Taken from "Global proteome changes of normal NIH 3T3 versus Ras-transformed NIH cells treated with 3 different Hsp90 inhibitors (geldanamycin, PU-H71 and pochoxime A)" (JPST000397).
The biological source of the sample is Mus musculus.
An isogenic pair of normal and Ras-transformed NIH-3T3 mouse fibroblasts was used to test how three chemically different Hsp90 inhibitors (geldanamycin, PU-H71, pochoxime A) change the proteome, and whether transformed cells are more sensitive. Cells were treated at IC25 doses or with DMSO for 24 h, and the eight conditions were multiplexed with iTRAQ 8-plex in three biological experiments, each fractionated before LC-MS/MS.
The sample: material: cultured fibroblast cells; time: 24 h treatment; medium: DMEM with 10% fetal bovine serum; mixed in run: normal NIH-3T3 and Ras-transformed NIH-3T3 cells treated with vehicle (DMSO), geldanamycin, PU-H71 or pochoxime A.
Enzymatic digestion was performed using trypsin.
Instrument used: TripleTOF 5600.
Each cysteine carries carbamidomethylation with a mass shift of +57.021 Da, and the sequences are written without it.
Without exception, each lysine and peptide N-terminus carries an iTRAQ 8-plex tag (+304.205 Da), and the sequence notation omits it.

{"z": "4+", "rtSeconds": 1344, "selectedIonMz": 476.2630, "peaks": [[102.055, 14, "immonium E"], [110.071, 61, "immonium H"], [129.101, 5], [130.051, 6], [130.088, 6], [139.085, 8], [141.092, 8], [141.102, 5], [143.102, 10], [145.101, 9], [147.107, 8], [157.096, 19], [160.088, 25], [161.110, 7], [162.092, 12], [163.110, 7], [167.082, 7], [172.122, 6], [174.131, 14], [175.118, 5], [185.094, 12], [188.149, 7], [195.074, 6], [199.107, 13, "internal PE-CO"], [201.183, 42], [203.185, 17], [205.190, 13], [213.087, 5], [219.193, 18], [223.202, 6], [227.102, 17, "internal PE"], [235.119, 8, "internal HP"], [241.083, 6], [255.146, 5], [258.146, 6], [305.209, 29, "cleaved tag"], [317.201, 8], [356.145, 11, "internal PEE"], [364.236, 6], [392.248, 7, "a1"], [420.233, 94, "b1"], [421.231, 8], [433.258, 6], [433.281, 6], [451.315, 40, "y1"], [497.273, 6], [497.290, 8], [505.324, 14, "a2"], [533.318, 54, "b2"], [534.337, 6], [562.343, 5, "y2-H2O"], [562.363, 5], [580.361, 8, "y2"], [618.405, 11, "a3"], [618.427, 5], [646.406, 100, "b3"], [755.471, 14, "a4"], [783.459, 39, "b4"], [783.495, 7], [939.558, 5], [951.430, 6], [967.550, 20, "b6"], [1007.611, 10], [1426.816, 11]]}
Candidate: DLLHPSPEEEK
Match probability: 99%
Modified residues: only the fixed ones
Precursor error: -6.7 ppm
Intensity explained: 57%
Bonds covered: 7 of 10
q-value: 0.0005
Observed mass: 1901.023 Da
Order not shown by the fragments: P5-S6, P7-E9